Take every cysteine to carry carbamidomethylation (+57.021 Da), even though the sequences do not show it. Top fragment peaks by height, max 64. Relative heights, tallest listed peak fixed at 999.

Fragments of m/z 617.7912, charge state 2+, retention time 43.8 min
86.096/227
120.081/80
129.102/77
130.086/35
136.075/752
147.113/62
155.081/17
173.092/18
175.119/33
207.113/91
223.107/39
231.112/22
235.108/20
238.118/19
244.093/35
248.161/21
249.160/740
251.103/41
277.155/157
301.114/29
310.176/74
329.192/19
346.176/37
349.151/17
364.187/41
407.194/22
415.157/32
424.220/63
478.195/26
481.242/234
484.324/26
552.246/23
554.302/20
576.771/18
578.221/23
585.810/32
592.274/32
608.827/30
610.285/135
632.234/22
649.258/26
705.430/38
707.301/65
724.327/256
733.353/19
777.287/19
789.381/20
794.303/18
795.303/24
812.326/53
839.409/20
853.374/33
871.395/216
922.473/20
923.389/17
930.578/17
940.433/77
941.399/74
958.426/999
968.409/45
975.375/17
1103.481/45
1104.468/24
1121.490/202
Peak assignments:
  147.113 y1+
  310.176 y2+
  424.220 y3+
  481.242 y4+
  610.285 y5+
  724.327 y6+
  871.395 y7+
  958.426 y8+
  1121.490 y9+
  277.155 b2+
  364.187 b3+
  129.102 y1-H2O+
  130.086 y1-NH3+
  407.194 y3-NH3+
  592.274 y5-H2O+
  707.301 y6-NH3+
  941.399 y8-NH3+
  1103.481 y9-H2O+
  1104.468 y9-NH3+
  552.246 y9-H2O++
  346.176 b3-H2O+
  249.160 a2+
  207.113 internal SF-CO
  223.107 internal YS-CO
  235.108 internal SF
  244.093 internal NE
  251.103 internal YS
  301.114 internal NEG
  349.151 internal SFN
  415.157 internal NEGN
  478.195 internal SFNE
  86.096 immonium L/I
  120.081 immonium F
  136.075 immonium Y
ID: IYSFNEGNYK, probability 0.99
Mods: none; Formula: C57H79N13O18; Error: +1.0 ppm; Matched intensity: 86%; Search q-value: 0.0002; Measured neutral mass: 1233.568 Da; Stretches of unproven order: none

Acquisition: The sample is from Lathyrus oleraceus. Conditions of this sample: material: chloroplast membrane fraction; extract: sucrose gradient membrane fraction, in-gel tryptic digest. The peptides come from proteins digested with trypsin. Source instrument: Orbitrap Eclipse.